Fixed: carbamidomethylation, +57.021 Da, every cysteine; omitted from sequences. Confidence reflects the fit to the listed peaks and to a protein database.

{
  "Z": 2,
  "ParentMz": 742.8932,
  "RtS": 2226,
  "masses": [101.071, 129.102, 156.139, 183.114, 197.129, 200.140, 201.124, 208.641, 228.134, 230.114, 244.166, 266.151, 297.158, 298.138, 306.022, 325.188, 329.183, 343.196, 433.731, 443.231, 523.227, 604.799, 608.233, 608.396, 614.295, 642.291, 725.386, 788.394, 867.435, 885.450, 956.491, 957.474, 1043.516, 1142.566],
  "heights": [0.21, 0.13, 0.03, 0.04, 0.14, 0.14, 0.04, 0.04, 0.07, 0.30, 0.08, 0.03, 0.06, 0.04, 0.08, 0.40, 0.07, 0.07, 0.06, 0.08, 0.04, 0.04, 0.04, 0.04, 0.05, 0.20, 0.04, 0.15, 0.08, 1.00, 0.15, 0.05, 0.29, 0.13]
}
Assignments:
mz,ion
101.071,Imm-Q
129.102,y1-H2O
197.129,b2-H2O
200.140,int(QV-CO)
228.134,int(QV)
230.114,int(TQ)
244.166,y2
266.151,int(APP)
325.188,b3-H2O
329.183,int(TQV)
343.196,b3
443.231,y9^2
788.394,y8
867.435,y9-H2O
885.450,y9
956.491,y10
1043.516,y11
1142.566,y12
Match: ITQVSAPPAGSMTPK
Match confidence: 90%
Competing matches: nothing close
Mods: none; Theoretical neutral mass: 1483.7705 Da; Intensity explained: 80%; Bond coverage: 6 of 14; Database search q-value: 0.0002; From protein: PTB domain-containing engulfment adapter protein 1 (GULP1, Q9UBP9); Species: Homo sapiens

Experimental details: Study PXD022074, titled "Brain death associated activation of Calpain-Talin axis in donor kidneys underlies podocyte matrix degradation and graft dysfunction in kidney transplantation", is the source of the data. organism=Homo sapiens. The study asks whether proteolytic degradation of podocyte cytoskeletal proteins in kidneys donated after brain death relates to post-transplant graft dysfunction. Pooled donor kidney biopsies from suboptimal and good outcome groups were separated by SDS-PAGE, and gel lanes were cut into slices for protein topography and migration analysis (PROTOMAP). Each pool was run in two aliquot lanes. Sample conditions: run type: fraction series; material: kidney cortex biopsy, pooled; fraction: gel slice 16. Digestion enzyme: trypsin. Acquisition instrument: Q Exactive HF.